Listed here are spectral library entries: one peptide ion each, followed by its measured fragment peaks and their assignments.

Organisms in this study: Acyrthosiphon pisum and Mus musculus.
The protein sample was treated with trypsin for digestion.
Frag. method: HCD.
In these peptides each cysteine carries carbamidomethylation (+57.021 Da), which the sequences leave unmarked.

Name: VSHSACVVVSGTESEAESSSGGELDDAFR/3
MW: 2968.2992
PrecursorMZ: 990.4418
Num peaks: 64
110.071 166 H immonium
127.125 87
127.131 73
128.128 110
128.134 127
129.132 124
131.145 80
132.141 71
138.055 140
175.119 329 y1
178.053 351
199.071 131 int ES-H2O
201.087 146 int EA
204.087 81
210.025 256
217.082 173 int ES
225.098 69 int SH
228.098 139 int SGT-H2O
246.109 72 int SGT
270.109 109 int GTE-H2O
288.119 158 int GTE
322.188 99 y2
324.167 113 b3
357.141 168
375.151 83 int SGTE
393.225 516 y3
411.199 99 b4
420.705 90 b8++
464.225 133 b5-H2O
482.236 144 b5
508.252 444 y4
555.203 79
573.215 73
614.272 76 a6
623.278 268 y5
642.267 436 b6
648.306 69 b13-H2O++
650.326 144
713.340 159 a7
723.325 107 b7-H2O
736.362 362 y6
741.335 845 b7
812.410 110 a8
822.393 119 b8-H2O
840.403 999 b8
865.405 127 y7
922.425 343 y8
939.472 652 b9
979.446 755 y9
980.011 268
992.428 147
1008.494 93 b10-H2O
1026.505 136 b10
1065.516 69 b11-H2O
1066.480 679 y10
1081.551 80
1153.513 588 y11
1222.533 75 y12-H2O
1240.544 797 y12
1351.577 96 y13-H2O
1369.587 376 y13
1440.625 288 y14
1656.697 77 y16
1657.701 109 y16 isotope
Match confidence: 99%